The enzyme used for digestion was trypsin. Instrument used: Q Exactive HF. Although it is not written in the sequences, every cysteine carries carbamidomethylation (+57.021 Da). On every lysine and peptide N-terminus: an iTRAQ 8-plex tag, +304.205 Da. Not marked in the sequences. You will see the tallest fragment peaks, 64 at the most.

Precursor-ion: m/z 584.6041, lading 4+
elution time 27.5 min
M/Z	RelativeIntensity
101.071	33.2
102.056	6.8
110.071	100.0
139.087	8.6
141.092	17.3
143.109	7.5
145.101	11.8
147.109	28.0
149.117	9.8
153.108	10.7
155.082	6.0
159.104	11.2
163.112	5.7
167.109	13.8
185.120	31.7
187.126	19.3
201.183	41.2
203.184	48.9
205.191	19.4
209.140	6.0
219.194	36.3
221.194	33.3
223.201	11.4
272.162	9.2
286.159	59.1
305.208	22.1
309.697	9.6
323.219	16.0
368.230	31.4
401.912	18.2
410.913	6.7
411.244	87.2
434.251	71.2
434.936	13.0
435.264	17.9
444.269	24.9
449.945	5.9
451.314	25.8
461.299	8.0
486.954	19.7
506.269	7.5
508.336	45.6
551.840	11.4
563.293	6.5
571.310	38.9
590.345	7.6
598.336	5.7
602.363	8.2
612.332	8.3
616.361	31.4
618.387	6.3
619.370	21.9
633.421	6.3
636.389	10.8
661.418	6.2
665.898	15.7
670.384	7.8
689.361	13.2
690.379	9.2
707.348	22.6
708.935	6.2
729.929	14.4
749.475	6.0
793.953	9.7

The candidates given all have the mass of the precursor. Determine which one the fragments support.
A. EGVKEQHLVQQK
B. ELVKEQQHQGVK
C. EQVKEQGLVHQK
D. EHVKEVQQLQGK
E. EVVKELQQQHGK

EHVKEVQQLQGK, listed as D.

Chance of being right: 0.90
Fragment ions: imm(Q) 101.071 | imm(E) 102.056 | imm(H) 110.071 | b2^2+ 286.159 | cleaved tag 305.208 | b4^3+ 368.230 | b5^3+ 411.244 | b1 434.251 | b6^3+ 444.269 | y1 451.314 | b7^3+ 486.954 | y2 508.336 | b4^2+ 551.840 | b2 571.310 | b5^2+ 616.361 | y3-H2O 618.387 | y3-NH3 619.370 | y3 636.389 | int(VKE) 661.418 | b6^2+ 665.898 | b3 670.384 | b7^2+ 729.929 | y4 749.475 | b8^2+ 793.953